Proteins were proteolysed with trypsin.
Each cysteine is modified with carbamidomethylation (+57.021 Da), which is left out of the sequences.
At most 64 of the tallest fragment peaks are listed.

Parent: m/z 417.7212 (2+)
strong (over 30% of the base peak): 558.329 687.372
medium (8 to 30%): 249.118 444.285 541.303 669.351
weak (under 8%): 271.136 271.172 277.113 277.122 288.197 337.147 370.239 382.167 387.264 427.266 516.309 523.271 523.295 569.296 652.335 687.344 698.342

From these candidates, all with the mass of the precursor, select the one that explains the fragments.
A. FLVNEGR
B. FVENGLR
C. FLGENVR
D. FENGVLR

Answer: D, FENGVLR. In terms of matched b and y ions, the counts are 1 for A, 2 for B, 1 for C and 6 for D.

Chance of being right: 0.99
Ion assignments:
  249.118 a2
  271.136 NGV internal
  271.172 y2-17
  277.122 b2
  288.197 y2
  370.239 y3-17
  387.264 y3
  427.266 y4-17
  444.285 y4
  541.303 y5-17
  558.329 y5
  669.351 y6-18
  687.372 y6